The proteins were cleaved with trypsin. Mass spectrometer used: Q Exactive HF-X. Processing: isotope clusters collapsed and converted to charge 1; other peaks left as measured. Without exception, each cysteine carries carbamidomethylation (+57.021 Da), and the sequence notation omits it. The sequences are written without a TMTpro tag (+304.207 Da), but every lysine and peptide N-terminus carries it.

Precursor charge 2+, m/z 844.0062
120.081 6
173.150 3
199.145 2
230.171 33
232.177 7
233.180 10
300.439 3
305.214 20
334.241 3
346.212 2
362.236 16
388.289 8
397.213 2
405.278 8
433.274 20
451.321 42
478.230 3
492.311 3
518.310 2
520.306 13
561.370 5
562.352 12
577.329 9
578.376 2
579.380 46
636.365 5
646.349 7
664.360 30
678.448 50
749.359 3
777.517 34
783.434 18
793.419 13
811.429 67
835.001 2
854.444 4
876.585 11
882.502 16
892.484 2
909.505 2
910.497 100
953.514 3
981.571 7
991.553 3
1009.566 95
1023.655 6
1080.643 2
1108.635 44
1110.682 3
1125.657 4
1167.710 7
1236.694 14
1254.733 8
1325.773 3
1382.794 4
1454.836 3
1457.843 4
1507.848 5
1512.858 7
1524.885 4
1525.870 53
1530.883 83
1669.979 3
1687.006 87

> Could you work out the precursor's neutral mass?
1685.998 Da [(m/z − 1.00728) × 2].

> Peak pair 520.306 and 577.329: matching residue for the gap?
They sit 57.023 apart, and that matches glycine (G) (residue mass 57.021).

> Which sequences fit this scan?
- GASGSFVVVQK 0.99

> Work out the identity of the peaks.
* 120.081 = immonium F
* 199.145 = int. VV
* 305.214 = tag ion
* 334.241 = a1
* 346.212 = int. FVV
* 362.236 = b1
* 405.278 = a2
* 433.274 = b2
* 451.321 = y1
* 492.311 = a3
* 520.306 = b3
* 561.370 = y2-H2O
* 562.352 = y2-NH3
* 577.329 = b4
* 579.380 = y2
* 636.365 = a5
* 646.349 = b5-H2O
* 664.360 = b5
* 678.448 = y3
* 777.517 = y4
* 783.434 = a6
* 793.419 = b6-H2O
* 811.429 = b6
* 835.001 = parent-H2O^2
* 876.585 = y5
* 882.502 = a7
* 892.484 = b7-H2O
* 910.497 = b7
* 981.571 = a8
* 991.553 = b8-H2O
* 1009.566 = b8
* 1023.655 = y6
* 1080.643 = a9
* 1108.635 = b9
* 1110.682 = y7
* 1167.710 = y8
* 1236.694 = b10
* 1254.733 = y9
* 1325.773 = y10
* 1687.006 = parent

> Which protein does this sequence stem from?
Heterochromatin protein 1-binding protein 3 (HP1BP3, Q5SSJ5), residues 223 to 233.

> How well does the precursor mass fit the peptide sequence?
With a calculated m/z of 844.0054, the error comes to +1.0 ppm.

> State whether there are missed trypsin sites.
No missed sites.